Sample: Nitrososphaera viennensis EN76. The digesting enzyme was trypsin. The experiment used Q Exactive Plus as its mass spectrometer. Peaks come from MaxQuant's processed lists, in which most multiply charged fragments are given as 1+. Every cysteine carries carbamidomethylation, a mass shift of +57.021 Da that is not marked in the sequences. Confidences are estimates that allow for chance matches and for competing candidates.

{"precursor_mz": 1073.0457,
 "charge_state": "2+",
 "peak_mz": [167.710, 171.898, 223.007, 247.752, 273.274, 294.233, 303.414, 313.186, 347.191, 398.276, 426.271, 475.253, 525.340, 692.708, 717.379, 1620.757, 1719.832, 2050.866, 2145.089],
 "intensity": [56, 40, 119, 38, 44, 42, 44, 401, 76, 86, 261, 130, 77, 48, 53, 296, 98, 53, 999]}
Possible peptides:
1. LAQLVSECGNKEVLEQAEK: probable
Formula: C90H153N25O33S | Error: -0.7 ppm | Intensity explained: 84% | Backbone bonds with an ion: 6 of 18 | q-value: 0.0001 | Protein match: Anthranilate phosphoribosyltransferase (trpD, A0A060HDD1) | Location: 338-356 | Precursor neutral mass: 2144.077 Da | Residues the ladder does not order: L1-Q3, S6-V13, L14-E15, A17-K19
Marked peaks: 347.191 is y(3) +AEK, 475.253 is y(4) +Q, 717.379 is y(6) +LE, 1620.757 is y(14), 1719.832 is y(15) +V, 313.186 is b(3) +LAQ, 426.271 is b(4) +L, 525.340 is b(5) +V, 398.276 is a(4), 2145.089 is parent